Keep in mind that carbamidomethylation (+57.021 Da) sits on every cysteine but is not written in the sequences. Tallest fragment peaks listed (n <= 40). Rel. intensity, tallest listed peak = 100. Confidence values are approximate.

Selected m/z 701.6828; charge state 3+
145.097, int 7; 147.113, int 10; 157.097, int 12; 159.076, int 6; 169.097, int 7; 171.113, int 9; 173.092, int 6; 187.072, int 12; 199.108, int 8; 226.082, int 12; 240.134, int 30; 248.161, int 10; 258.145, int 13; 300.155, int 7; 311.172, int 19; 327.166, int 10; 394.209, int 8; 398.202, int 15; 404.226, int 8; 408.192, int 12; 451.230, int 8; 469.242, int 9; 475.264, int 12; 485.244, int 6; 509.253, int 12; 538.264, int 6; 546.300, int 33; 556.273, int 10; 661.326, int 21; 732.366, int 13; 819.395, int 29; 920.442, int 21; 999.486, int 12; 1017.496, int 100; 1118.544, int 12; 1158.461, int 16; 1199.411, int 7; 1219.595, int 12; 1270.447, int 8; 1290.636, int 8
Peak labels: 404.226 (y3), 475.264 (y4), 546.300 (y5), 661.326 (y6), 732.366 (y7), 819.395 (y8), 920.442 (y9), 1017.496 (y10), 509.253 (y10^2+), 1118.544 (y11), 1219.595 (y12), 1290.636 (y13), 157.097 (b2), 258.145 (b3), 999.486 (y10-H2O), 240.134 (b3-H2O), 311.172 (b4-H2O), 398.202 (b5-H2O), 469.242 (b6-H2O), 556.273 (b7-H2O), 145.097 (internal TA-CO), 159.076 (internal AS), 169.097 (internal PA), 171.113 (internal TP-CO), 173.092 (internal TA), 187.072 (internal AD), 199.108 (internal TP), 300.155 (internal TTP), 327.166 (internal ASPA)
Best match: GVTASASPAAATTPTSADAATQR
Chance of being right: 99%
Lower-ranked matches: none in contention
Modifications: none | Calculated monoisotopic mass: 2102.0240 Da | Precursor error: +1.2 ppm | Bond coverage: 13 of 22 | Protein's organism: Plasmodium berghei | Neutral mass: 2102.027 Da

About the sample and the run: Enzyme: trypsin. Which instrument? Q Exactive Plus.